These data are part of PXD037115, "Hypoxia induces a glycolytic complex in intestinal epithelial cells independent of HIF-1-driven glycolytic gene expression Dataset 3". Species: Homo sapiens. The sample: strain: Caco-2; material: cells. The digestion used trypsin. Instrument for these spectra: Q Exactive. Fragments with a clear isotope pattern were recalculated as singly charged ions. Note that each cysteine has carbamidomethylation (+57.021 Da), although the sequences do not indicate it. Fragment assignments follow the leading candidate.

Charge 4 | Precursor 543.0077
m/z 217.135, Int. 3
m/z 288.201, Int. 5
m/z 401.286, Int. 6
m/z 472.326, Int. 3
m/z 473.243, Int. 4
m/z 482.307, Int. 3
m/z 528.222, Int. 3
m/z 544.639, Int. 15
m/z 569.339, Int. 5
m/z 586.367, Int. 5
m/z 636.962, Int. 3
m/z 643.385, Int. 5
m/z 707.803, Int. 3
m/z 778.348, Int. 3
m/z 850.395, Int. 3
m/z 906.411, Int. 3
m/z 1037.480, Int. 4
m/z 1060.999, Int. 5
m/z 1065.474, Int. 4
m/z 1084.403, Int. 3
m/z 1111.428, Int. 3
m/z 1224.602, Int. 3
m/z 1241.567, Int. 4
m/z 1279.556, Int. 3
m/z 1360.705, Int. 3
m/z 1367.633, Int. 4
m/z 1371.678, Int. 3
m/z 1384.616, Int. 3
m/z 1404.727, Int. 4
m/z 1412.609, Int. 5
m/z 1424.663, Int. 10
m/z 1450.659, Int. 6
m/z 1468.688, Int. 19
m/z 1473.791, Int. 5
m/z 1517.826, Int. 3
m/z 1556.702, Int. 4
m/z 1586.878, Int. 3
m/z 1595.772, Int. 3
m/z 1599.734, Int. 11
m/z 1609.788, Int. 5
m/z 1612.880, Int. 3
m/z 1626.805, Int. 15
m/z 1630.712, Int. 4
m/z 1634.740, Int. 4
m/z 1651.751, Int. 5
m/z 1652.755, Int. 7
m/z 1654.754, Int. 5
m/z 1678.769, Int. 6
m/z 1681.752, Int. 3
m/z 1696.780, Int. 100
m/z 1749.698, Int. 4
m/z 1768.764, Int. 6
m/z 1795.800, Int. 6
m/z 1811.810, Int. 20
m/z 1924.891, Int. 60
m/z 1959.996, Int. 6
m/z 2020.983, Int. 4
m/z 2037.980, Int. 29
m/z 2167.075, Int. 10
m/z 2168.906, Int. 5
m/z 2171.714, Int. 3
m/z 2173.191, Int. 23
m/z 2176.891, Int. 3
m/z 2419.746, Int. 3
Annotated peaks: [(288.20, "y2"), (401.29, "y3"), (472.33, "y4"), (586.37, "y5"), (643.39, "y6"), (1241.57, "y11"), (1468.69, "y14"), (1599.73, "y15"), (1696.78, "y16"), (1811.81, "y17"), (906.41, "y17++"), (1924.89, "y18"), (2037.98, "y19"), (473.24, "b4"), (569.34, "y5-NH3"), (778.35, "y7-H2O"), (1450.66, "y14-H2O"), (1678.77, "y16-H2O"), (217.14, "a2")]
Peptide call: MLLDPMGGIVMTNDGNAILR plus a calcium ion in place of two protons (+37.947 Da), site not determined (90%)
Species: Homo sapiens